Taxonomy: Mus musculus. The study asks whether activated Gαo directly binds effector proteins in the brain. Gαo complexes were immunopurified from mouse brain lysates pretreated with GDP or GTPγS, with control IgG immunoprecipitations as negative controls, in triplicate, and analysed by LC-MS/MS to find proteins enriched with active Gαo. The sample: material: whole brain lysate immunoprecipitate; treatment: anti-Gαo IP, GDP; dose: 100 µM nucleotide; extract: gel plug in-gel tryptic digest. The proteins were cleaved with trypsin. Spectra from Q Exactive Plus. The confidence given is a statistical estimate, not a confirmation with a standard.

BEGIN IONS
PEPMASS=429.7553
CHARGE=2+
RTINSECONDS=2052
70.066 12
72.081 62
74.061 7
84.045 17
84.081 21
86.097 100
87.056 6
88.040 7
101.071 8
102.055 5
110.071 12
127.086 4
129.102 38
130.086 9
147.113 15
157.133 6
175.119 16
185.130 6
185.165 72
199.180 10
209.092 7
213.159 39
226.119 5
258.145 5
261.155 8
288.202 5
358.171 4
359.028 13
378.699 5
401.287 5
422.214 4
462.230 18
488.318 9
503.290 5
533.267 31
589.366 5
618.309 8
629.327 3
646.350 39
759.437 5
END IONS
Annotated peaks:
ion	m/z
y1	147.113
y2	261.155
y4	462.230
y5	533.267
y6	646.350
y7	759.437
b2	213.159
y1-H2O	129.102
y1-NH3	130.086
y3-NH3	358.171
y6-NH3	629.327
a2	185.165
int(IA-CO)	157.133
int(IA)	185.130
immonium V	72.081
immonium K-NH3	84.081
immonium L/I	86.097
immonium N	87.056
Leading candidate: VLIASNNK (prob. 99%)
Modifications: none | Precursor mass error: -1.2 ppm | Bonds covered: 6 of 7 | Neutral mass: 857.496 Da | Order not fixed by the main ion series: S5-N6